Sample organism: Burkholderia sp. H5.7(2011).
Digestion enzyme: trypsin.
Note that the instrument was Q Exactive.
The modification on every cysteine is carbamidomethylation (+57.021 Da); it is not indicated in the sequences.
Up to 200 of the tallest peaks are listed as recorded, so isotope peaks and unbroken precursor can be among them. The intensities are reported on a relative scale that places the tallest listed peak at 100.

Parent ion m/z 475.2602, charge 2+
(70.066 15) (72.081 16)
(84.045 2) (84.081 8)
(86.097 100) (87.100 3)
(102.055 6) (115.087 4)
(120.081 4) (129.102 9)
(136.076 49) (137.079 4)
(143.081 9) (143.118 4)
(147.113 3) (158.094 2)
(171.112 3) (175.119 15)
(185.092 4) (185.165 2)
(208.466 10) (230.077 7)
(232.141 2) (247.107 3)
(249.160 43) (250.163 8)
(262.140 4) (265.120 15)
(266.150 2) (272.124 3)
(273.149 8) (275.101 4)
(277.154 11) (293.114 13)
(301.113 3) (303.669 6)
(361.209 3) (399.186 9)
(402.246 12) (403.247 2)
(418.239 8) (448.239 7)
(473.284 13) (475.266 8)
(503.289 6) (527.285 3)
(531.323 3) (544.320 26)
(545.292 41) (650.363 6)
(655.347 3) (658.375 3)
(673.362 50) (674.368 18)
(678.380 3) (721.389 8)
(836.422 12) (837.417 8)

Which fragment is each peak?
y1 +R 175.119; y2 +G 232.141; y4 +GI 402.246; y5 +A 473.284; y6 +A 544.320; y7 +E 673.362; y8 +Y 836.422; b2 +LY 277.154; y1-NH3 158.094; y7-H2O 655.347; a2 249.160; int(AA-CO) 115.087; int(AA) 143.081; int(GI-CO) 143.118; int(GI) 171.112; int(EAA) 272.124; imm. E-H2O 84.045; imm. L/I 86.097; imm. E 102.055; imm. Y 136.076; imm. L/I iso1 87.100; imm. Y iso1 137.079; a2 iso1 250.163; y4 iso1 403.247; y7 iso1 674.368

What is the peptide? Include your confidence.
LYEAAGIGR
Assignment confidence: 0.99
Probable co-eluting peptide: EYIPSVDK, charge 2, m/z 475.74; its peaks: y1 147.113; y2 262.140; b2 293.114; y3 361.209; y4 448.239; y5 545.292; y6 658.375